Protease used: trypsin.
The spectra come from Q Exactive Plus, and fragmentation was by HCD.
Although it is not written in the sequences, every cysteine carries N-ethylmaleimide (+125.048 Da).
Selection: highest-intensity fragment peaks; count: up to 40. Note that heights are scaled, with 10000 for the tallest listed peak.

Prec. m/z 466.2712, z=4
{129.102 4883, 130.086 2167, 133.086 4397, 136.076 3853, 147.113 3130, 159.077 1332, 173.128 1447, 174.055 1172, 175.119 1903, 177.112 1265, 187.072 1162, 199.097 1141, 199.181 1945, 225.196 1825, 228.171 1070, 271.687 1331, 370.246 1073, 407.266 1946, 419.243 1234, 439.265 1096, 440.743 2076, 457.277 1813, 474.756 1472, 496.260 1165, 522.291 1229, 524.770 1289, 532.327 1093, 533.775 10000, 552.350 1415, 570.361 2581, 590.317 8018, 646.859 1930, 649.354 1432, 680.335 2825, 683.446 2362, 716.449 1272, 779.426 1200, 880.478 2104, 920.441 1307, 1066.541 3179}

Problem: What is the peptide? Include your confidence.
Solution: IKQLSLLGETEKDFLK
Est. probability: 95%

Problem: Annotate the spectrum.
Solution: 129.10 = y1-H2O | 130.09 = y1-NH3 | 147.11 = y1 | 159.08 = internal-GE-CO | 177.11 = b3-NH3++ | 187.07 = internal-GE | 370.25 = b3 | 407.27 = y3 | 440.74 = y7++ | 457.28 = internal-KQLS | 496.26 = y8-H2O++ | 522.29 = y4 | 524.77 = y9-H2O++ | 533.78 = y9++ | 552.35 = b5-H2O | 570.36 = b5 | 590.32 = y10++ | 646.86 = y11++ | 683.45 = b6 | 779.43 = y6 | 880.48 = y7 | 1066.54 = y9

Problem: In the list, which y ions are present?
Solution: y1, y3, y4, y6, y7, y9, y10 and y11.

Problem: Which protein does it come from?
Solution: ER membrane protein complex subunit 1 (EMC1, Q9VHY6), residues 547 to 562 (not unique: other genes encoding it, 1).

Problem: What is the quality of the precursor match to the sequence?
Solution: -0.2 ppm, based on a calculated m/z of 466.2713.